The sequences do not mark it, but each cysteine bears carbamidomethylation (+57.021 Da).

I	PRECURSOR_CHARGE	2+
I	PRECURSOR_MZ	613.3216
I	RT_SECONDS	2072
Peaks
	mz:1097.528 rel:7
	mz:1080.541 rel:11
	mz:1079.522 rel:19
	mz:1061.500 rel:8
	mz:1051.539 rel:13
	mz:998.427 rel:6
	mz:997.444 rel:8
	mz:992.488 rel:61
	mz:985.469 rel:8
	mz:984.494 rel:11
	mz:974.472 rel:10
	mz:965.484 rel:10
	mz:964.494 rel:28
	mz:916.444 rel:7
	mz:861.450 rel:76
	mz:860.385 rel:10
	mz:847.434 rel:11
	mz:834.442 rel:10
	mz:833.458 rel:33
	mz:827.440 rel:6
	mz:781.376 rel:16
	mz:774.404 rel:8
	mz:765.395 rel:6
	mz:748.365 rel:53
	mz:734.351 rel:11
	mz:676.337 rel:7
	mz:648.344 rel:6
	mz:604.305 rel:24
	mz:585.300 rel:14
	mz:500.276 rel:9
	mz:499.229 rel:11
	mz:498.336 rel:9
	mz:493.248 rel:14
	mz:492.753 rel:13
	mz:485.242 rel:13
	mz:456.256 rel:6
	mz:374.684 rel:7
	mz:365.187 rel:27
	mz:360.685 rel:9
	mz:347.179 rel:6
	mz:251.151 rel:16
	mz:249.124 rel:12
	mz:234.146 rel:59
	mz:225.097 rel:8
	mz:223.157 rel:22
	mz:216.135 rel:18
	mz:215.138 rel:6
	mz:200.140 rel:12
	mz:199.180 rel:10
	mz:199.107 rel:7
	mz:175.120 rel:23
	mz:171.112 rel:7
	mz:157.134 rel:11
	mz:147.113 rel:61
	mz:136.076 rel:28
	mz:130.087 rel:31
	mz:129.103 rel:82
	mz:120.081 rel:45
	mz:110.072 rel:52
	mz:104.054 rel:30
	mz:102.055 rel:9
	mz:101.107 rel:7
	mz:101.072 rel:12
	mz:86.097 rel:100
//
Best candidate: ALRDEYIMSK
Estimated confidence: 0.99
Alternative assignments: -
PTMs: none
Calculated monoisotopic mass: 1224.6173 Da
Mass error: +9.3 ppm
Bonds covered: 6 of 9
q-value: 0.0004
Marked peaks: 147.113 is y1, 234.146 is y2, 365.187 is y3, 456.256 is b4, 585.300 is b5, 748.365 is b6, 374.684 is b6 2+, 861.450 is b7, 992.488 is b8, 1079.522 is b9, 129.103 is y1-H2O, 130.087 is y1-NH3, 216.135 is y2-H2O, 347.179 is y3-H2O, 974.472 is b8-H2O, 1061.500 is b9-H2O, 157.134 is a2, 833.458 is a7, 964.494 is a8, 604.305 is precursor-H2O 2+, 86.097 is imm. L/I, 101.107 is imm. K, 102.055 is imm. E, 104.054 is imm. M, 136.076 is imm. Y

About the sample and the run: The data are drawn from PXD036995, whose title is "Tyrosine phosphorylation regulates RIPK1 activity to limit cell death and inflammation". Source species: Homo sapiens. Anti-Flag immunoprecipitation of overexpressed Flag-RIPK1 from HEK293T cells, SDS-PAGE, gel band excision, reduction/alkylation, in-gel trypsin digestion; nanoLC (EASY-nLC 1000, C18, 60 min) on Orbitrap Fusion, data-dependent acquisition. Proteolytic enzyme: trypsin. Measured on Orbitrap Fusion (HCD).